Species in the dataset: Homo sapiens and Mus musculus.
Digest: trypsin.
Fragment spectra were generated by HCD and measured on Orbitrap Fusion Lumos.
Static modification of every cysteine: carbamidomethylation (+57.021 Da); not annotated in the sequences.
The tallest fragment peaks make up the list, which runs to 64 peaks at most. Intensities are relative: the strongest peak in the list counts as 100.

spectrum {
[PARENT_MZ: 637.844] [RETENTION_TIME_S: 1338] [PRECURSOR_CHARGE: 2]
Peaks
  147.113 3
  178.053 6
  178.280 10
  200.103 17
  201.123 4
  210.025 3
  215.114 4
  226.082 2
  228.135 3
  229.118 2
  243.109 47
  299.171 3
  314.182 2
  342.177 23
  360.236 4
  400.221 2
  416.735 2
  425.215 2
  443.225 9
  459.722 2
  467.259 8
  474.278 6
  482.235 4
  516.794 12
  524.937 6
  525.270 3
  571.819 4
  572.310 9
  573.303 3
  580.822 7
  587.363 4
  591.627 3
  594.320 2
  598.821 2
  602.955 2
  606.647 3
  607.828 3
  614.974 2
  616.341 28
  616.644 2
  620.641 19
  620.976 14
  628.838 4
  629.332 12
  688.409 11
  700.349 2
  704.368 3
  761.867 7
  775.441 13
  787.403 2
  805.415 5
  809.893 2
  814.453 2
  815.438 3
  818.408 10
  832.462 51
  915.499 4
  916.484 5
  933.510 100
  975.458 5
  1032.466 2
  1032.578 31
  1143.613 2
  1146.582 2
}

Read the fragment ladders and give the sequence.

Neutral precursor mass: 1273.673 Da, from m/z 637.844 at charge 2+.

y series from the C-terminal end, starting value H2O + H+ (19.018):
y1 147.113: +128.095 = K
y3 360.236: +213.123 = perhaps G + R, or N + V (order unknown)
y4 474.278: +114.042 = N
y5 587.363: +113.085 = L/I
y6 688.409: +101.046 = T
y7 775.441: +87.032 = S
y8 832.462: +57.021 = G
y9 933.510: +101.048 = T
y10 1032.578: +99.068 = V
Going from the last y ion to the whole peptide (MH+): 242.10 = perhaps N + Q (order unknown)

Take a proton (1.007) as the start and read the b series from the N-terminus:
b2 243.109: +242.102 = perhaps N + Q (order unknown)
b3 342.177: +99.068 = V
b4 443.225: +101.048 = T

That gives <242.102>VTGSTLN<213.123>K; these steps do not settle the rest. L stands for leucine or isoleucine, which have the same mass.

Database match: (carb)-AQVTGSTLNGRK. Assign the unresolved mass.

242.102 Da is (carb)-AQ, whose residues add up to 242.102.
213.123 Da is GR, whose residues add up to 213.123.
The peptide's calculated mass is 1273.674 Da.

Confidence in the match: 0.85
Fragment assignments:
y1	147.11
int. VT	201.12
a2	215.11
b2-NH3	226.08
int. QV	228.14
b2	243.11
a3	314.18
b3	342.18
y3	360.24
y8++	416.74
b4-H2O	425.22
b4	443.23
y9++	467.26
y4	474.28
b5-H2O	482.24
y10++	516.79
y11-H2O++	571.82
y11-NH3++	572.31
y11++	580.82
y5	587.36
precursor-H2O++	628.84
precursor-NH3++	629.33
y6	688.41
y7	775.44
y8-H2O	814.45
y8-NH3	815.44
y8	832.46
y9-H2O	915.50
y9-NH3	916.48
y9	933.51
y10	1032.58
y11-NH3	1143.61